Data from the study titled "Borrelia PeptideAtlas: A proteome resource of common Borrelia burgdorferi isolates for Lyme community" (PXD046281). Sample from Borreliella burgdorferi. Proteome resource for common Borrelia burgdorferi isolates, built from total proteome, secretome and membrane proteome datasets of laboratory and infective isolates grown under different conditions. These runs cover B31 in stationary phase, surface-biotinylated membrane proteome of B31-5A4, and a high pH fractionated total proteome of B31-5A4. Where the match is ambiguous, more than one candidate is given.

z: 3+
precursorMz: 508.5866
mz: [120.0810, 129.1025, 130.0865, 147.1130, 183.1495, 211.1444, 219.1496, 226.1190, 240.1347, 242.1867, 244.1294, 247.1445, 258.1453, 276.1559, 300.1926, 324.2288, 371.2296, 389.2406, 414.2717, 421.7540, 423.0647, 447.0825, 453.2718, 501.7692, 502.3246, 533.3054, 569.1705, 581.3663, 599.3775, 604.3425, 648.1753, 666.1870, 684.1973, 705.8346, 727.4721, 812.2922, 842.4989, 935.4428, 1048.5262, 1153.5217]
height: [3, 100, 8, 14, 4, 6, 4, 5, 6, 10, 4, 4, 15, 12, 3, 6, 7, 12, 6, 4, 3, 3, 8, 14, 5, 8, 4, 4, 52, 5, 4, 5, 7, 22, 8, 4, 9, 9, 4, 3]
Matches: unidentified
Observed mass: 1522.738 Da